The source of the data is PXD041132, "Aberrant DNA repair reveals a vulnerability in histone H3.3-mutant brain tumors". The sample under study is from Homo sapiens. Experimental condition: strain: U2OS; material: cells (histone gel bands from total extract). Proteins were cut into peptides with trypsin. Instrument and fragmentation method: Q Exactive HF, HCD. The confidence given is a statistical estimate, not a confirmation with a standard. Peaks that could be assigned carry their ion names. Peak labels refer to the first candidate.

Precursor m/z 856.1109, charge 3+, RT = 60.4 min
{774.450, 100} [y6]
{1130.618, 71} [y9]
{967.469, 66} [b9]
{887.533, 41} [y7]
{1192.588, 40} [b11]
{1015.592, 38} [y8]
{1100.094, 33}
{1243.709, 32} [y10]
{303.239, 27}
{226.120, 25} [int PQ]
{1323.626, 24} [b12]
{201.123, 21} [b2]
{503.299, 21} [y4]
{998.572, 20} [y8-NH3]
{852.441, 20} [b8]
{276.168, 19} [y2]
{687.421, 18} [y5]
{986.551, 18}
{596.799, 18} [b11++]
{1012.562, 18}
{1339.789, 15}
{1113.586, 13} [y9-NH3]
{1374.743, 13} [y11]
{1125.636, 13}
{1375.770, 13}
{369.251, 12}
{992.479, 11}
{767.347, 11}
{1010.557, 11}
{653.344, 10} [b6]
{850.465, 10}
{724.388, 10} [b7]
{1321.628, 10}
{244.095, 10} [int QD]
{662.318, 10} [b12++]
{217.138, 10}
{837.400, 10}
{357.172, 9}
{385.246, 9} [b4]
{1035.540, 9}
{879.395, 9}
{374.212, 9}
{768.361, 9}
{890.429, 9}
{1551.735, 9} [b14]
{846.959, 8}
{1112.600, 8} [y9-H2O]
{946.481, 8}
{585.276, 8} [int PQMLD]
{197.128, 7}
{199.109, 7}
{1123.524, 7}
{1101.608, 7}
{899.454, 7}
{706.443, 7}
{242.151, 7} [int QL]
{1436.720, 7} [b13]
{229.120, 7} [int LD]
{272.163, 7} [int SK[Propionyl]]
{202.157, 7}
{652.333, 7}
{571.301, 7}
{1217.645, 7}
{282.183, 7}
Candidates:
  SILAMHAQDPQMLDQLSK[Propionyl]NITR [90%]
Modified residues: propionylation on K18
Calculated monoisotopic mass: 2565.3043 Da
Precursor error: +2.5 ppm
Explained intensity: 66%
Bond coverage: 15 of 21
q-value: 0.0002
Species: Homo sapiens
Residues whose order the peaks leave open: S1-I2, L3-A4, M5-H6, P10-Q11, N19-I20, T21-R22